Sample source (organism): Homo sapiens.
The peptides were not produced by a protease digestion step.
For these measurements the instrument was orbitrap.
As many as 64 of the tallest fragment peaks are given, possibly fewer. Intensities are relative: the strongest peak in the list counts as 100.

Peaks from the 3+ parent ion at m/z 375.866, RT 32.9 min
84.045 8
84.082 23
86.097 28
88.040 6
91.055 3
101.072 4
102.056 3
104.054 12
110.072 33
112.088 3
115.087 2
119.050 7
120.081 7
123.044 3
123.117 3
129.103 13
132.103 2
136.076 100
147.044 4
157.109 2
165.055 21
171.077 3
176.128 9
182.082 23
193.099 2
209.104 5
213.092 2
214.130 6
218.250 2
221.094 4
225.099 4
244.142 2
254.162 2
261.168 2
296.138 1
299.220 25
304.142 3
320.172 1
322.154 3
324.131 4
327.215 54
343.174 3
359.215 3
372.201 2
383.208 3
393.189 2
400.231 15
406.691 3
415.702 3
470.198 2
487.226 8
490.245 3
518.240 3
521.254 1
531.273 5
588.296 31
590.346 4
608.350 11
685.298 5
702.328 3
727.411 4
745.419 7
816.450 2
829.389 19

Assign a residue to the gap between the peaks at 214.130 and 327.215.
It works out to 113.085, which fits leucine or isoleucine (L/I) (residue mass 113.084).

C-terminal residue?
Y = tyrosine.

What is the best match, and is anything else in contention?
RGLPPSHAQY (confidence 99%)

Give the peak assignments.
{"182.082": "y1+", "518.240": "y4+", "702.328": "y6+", "214.130": "b2+", "327.215": "b3+", "261.168": "b5++", "608.350": "b6+", "745.419": "b7+", "816.450": "b8+", "685.298": "y6-NH3+", "590.346": "b6-H2O+", "727.411": "b7-H2O+", "299.220": "a3+", "209.104": "HA internal", "225.099": "SH internal", "296.138": "SHA internal", "304.142": "PSH-H2O internal", "322.154": "PSH internal", "393.189": "PSHA internal", "490.245": "PPSHA internal", "84.045": "imm. Q-NH3", "86.097": "imm. L/I", "101.072": "imm. Q", "110.072": "imm. H", "112.088": "imm. R-NH3", "136.076": "imm. Y"}

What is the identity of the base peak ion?
m/z 136.076 is due to imm. Y, that is, the immonium ion of tyrosine.

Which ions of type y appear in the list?
y1, y4 and y6.

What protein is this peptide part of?
Teneurin-2 (TENM2, Q9NT68), residues 497 to 506.